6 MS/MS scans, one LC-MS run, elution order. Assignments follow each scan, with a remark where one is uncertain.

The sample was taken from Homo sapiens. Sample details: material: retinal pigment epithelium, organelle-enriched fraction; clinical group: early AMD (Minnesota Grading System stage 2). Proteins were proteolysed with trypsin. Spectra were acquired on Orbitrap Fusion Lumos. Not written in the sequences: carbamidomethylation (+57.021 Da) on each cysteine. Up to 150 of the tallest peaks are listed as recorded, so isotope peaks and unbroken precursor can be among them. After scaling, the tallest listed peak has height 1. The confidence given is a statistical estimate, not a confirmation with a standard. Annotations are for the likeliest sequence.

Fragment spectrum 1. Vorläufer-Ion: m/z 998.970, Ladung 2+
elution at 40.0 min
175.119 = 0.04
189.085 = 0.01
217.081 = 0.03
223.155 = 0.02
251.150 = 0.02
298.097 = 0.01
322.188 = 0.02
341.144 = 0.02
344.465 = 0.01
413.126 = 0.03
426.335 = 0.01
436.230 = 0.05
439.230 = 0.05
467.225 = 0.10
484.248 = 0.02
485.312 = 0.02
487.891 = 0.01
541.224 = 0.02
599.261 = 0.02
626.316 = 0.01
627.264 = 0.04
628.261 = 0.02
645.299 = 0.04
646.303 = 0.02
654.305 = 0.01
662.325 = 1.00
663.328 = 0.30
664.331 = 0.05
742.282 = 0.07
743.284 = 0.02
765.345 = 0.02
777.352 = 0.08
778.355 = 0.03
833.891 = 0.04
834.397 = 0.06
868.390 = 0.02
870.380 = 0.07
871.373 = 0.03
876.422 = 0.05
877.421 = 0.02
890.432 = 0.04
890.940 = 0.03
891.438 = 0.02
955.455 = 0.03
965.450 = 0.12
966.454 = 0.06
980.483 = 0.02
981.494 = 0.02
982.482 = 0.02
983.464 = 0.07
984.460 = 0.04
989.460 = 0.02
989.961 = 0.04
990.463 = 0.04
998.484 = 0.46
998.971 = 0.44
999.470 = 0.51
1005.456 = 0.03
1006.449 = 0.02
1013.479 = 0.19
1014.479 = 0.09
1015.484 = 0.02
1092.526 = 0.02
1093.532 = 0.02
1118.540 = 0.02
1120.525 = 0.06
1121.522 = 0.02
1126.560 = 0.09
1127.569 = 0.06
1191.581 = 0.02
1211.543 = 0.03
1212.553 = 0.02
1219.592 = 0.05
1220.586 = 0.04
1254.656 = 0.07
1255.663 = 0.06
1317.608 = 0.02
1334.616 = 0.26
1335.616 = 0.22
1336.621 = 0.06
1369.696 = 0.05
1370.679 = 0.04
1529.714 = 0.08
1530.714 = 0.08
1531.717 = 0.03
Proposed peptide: none found

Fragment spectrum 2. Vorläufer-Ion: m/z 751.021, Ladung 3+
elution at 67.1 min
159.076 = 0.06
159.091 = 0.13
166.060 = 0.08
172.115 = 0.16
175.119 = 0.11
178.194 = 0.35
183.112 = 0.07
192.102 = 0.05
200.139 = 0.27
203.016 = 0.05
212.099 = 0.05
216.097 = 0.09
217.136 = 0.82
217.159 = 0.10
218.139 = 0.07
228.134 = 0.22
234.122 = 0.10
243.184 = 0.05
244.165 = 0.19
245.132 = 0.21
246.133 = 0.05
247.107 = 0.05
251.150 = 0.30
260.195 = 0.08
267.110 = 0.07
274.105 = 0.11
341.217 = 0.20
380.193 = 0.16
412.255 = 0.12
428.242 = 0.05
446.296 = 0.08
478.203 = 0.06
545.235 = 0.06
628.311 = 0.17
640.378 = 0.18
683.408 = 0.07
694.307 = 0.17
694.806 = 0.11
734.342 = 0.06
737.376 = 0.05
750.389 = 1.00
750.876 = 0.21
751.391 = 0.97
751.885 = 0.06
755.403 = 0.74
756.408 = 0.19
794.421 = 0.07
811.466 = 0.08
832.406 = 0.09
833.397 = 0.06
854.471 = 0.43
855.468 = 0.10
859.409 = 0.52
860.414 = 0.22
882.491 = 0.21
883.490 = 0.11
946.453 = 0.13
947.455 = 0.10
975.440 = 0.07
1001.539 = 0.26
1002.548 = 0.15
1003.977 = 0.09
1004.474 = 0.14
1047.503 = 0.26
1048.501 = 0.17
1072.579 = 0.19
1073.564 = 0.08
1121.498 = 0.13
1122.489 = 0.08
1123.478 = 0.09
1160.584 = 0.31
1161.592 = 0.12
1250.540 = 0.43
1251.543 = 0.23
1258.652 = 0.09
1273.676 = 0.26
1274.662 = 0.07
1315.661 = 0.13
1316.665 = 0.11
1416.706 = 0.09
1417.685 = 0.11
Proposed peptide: unknown

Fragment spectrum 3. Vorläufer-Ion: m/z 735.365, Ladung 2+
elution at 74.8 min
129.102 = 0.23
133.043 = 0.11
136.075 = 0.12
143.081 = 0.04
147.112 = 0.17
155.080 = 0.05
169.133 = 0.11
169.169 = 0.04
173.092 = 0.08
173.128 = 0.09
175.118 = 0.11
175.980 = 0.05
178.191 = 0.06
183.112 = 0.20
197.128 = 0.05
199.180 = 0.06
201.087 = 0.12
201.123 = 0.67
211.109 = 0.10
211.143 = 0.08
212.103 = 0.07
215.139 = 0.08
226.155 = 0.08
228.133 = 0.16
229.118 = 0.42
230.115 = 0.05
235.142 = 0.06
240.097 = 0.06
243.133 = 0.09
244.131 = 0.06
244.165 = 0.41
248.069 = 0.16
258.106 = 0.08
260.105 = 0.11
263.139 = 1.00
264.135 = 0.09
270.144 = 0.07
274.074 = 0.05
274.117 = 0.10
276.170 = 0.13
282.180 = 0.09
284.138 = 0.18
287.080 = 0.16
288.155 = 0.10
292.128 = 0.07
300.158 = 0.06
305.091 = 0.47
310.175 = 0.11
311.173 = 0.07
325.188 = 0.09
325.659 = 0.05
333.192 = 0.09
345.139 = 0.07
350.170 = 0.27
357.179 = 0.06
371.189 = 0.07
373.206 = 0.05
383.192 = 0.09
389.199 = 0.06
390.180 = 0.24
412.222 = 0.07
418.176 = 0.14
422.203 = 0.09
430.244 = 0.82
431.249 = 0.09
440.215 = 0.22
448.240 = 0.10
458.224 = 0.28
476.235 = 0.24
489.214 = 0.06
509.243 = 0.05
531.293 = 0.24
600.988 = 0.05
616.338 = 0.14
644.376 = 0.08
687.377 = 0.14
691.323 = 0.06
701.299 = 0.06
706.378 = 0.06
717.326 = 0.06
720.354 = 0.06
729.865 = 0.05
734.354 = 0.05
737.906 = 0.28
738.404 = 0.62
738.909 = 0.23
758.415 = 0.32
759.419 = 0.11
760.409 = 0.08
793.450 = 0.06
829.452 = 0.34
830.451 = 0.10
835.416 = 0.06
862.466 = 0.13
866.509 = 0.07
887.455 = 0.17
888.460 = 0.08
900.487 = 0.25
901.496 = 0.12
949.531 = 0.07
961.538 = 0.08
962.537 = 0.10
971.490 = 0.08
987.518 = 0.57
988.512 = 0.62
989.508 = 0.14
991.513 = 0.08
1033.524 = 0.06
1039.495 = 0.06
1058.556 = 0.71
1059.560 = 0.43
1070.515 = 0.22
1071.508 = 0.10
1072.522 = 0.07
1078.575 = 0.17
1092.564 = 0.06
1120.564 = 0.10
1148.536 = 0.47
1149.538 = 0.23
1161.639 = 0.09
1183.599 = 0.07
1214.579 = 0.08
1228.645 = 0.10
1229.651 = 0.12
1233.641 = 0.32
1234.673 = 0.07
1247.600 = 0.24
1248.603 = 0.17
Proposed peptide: unknown

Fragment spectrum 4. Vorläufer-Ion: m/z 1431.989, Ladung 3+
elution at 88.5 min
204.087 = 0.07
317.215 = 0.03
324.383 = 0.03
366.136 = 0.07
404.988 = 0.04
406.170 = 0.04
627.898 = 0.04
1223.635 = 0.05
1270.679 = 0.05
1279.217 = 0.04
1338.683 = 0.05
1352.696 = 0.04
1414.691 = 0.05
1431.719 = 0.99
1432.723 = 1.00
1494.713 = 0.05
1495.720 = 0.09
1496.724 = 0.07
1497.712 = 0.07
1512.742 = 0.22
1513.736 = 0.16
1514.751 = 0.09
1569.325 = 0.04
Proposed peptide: not identified

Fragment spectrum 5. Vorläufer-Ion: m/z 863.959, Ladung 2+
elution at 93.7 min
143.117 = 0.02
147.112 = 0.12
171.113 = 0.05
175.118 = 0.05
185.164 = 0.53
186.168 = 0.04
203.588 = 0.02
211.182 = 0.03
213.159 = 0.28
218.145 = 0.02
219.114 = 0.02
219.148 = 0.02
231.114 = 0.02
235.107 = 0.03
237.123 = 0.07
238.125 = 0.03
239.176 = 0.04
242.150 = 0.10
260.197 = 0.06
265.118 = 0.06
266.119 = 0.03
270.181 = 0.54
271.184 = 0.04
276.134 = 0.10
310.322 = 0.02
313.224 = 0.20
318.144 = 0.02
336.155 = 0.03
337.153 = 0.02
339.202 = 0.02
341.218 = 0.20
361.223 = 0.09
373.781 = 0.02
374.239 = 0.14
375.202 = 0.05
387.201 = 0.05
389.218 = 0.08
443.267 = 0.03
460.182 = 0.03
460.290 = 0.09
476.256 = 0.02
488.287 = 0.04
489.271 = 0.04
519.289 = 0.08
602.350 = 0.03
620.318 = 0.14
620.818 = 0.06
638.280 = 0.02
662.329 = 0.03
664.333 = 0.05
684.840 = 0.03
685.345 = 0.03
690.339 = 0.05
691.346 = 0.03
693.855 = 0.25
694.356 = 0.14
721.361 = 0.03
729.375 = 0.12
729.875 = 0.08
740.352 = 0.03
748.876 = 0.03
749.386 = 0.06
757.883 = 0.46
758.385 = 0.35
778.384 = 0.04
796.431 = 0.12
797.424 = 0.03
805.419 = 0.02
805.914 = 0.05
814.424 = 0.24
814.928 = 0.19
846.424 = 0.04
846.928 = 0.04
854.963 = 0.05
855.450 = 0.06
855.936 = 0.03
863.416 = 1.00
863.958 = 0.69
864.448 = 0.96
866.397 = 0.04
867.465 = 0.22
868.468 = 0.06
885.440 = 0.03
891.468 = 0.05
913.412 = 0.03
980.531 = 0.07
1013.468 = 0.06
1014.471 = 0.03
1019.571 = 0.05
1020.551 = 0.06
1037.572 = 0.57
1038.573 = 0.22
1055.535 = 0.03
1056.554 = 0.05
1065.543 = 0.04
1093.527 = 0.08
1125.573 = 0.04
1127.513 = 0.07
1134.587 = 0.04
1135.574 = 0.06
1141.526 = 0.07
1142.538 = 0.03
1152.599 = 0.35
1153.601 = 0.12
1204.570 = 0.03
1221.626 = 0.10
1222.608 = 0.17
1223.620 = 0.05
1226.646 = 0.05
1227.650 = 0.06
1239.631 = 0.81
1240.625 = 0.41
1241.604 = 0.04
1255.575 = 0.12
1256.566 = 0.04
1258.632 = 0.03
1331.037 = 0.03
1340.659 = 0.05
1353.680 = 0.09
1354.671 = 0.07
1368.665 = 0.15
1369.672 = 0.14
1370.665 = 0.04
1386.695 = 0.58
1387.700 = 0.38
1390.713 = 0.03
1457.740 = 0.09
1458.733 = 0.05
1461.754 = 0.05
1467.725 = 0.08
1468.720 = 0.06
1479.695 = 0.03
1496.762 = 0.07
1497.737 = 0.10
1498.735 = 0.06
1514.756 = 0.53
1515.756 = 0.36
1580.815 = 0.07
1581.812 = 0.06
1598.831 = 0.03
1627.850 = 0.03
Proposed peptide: none found

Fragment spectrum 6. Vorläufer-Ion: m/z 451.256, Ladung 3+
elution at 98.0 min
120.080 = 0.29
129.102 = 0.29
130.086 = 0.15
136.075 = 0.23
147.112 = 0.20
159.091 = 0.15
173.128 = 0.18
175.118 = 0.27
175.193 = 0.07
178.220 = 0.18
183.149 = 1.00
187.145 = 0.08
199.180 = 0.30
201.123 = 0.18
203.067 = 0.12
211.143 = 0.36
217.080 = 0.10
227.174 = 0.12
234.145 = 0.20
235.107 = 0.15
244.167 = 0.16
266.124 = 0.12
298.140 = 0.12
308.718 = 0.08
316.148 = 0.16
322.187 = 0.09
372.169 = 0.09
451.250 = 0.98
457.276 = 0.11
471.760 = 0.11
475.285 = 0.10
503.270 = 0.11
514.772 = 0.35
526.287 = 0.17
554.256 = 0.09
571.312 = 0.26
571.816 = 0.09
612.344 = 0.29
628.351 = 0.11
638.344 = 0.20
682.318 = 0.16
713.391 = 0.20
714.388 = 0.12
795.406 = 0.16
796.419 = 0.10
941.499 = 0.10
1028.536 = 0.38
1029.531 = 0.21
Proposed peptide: unknown